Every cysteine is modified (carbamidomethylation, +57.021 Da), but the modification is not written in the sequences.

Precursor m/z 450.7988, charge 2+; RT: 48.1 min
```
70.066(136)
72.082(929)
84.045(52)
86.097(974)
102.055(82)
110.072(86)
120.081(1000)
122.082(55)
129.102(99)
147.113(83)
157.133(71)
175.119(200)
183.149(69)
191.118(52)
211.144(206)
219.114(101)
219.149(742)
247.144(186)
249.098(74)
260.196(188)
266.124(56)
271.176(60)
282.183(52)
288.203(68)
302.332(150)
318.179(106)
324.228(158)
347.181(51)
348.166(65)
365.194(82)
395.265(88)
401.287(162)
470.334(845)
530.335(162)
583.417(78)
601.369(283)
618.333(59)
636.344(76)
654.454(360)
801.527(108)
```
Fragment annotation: 147.113: y(1)+, 260.196: y(2)+, 470.334: y(4)+, 583.417: y(5)+, 654.454: y(6)+, 801.527: y(7)+, 247.144: b(2)+, 318.179: b(3)+, 129.102: y(1)-H2O+, 219.149: a(2)+, 183.149: int(IP-CO), 191.118: int(FA-CO), 211.144: int(IP), 219.114: int(FA), 282.183: int(AIP), 324.228: int(IPL), 395.265: int(AIPL), 70.066: imm. P, 72.082: imm. V, 86.097: imm. L/I, 120.081: imm. F
ID: VFAIPLLK [very high]
Modifications: none; Elemental formula: C46H77N9O9; Monoisotopic mass: 899.5844 Da; Precursor error: -1.5 ppm; Cleavages seen: 6 of 7; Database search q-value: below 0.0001; Residues whose order the peaks leave open: P5-L6
Likely co-fragmented peptide: QHVISALAELLR/3 at m/z 450.60, with 175.119: y(1)+, 266.124: b(2)+, 288.203: y(2)+, 365.194: b(3)+, 401.287: y(3)+, 601.369: y(5)+, 636.344: b(6)+

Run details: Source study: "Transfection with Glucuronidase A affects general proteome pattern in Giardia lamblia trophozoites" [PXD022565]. The sample is from Giardia duodenalis assemblage B. Conditions of this sample: strain: WBC6; material: trophozoites; genotype: wild type (untransfected); medium: modified TYI-S-33. The protease used was trypsin. Setup: Q Exactive HF, HCD.